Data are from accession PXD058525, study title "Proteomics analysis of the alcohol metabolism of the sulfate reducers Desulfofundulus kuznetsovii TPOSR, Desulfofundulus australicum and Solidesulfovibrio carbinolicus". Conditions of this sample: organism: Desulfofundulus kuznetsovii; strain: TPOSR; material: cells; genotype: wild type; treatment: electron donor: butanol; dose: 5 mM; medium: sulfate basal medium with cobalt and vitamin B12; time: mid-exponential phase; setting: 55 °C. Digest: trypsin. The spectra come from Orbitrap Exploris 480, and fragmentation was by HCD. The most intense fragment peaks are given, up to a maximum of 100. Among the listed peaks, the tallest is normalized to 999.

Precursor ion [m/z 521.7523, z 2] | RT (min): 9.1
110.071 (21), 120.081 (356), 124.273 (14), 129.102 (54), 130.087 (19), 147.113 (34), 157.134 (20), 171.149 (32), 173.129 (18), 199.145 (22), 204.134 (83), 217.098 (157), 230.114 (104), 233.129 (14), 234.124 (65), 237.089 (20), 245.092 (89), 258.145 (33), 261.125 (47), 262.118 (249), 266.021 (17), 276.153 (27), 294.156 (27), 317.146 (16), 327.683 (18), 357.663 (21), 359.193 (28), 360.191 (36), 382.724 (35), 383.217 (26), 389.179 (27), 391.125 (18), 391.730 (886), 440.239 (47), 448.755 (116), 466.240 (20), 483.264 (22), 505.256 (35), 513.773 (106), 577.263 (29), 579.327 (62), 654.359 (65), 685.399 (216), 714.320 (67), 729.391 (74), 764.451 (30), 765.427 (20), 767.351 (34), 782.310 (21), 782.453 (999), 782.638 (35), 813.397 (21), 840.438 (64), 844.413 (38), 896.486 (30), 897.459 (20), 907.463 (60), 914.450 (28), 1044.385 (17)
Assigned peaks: H immonium = 110.071; y1-H2O+ = 129.102; y1-NH3+ = 130.087; y1+ = 147.113; b3+ = 230.114; y2-H2O+ = 258.145; y2+ = 276.153; y5++ = 357.663; b5+ = 466.240; y4+ = 577.263; y5+ = 714.320; b7+ = 767.351; y6+ = 813.397; y7+ = 914.450
Possible identities:
1. GATVHWDEK, strong
Modifications: none
Molecular formula: C46H67N13O15
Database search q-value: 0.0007
Precursor neutral mass: 1041.490 Da
Peptide ends: one end was not made by the enzyme
Residues the ladder does not order: G1-A2, W6-D7